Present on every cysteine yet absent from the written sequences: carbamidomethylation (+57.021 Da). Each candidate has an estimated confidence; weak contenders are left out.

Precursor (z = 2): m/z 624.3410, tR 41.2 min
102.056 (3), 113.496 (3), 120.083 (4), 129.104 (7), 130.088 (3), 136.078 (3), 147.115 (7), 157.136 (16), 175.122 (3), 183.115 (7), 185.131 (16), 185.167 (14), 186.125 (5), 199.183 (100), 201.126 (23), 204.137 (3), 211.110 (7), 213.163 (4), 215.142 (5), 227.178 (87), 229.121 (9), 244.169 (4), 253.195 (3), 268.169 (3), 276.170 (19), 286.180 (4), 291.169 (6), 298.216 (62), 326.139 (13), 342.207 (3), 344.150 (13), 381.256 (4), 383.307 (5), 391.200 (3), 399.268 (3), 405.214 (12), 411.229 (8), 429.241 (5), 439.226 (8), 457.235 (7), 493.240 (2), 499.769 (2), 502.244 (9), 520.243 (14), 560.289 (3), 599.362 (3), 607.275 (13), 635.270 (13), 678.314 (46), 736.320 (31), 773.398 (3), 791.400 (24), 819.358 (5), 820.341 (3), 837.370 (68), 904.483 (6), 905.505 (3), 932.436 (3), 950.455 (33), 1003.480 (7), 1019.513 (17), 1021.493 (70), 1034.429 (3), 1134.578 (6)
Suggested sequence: LLALTTDDNSGK
Assignment confidence: 90%
Elemental formula: C52H90N14O21
Monoisotopic mass: 1246.6405 Da
Precursor mass error: +21.6 ppm
Backbone bonds with an ion: 11 of 11
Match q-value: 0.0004
Protein's organism: Carnobacterium maltaromaticum
Order not fixed by the main ion series: none
Peak labels: 129.104 y1-H2O, 130.088 y1-NH3, 147.115 y1, 157.136 internal LA-CO, 185.131 internal LA, 186.125 y2-H2O, 199.183 a2, 204.137 y2, 215.142 internal LT, 227.178 b2, 268.169 internal ALT-H2O, 286.180 internal ALT, 291.169 y3, 298.216 b3, 399.268 internal LALT, 405.214 y4, 502.244 y10-H2O 2+, 520.243 y5, 635.270 y6, 736.320 y7, 819.358 y8-H2O, 820.341 y8-NH3, 837.370 y8, 932.436 y9-H2O, 950.455 y9, 1003.480 y10-H2O, 1021.493 y10, 1134.578 y11

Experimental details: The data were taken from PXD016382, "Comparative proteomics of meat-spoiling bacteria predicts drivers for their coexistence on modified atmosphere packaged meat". The sample: material: bacterial cells; medium: meat simulation medium; time: exponential growth phase. Proteins were cut into peptides with trypsin. Mass spectrometer: Q Exactive HF-X. Fragmentation method: HCD.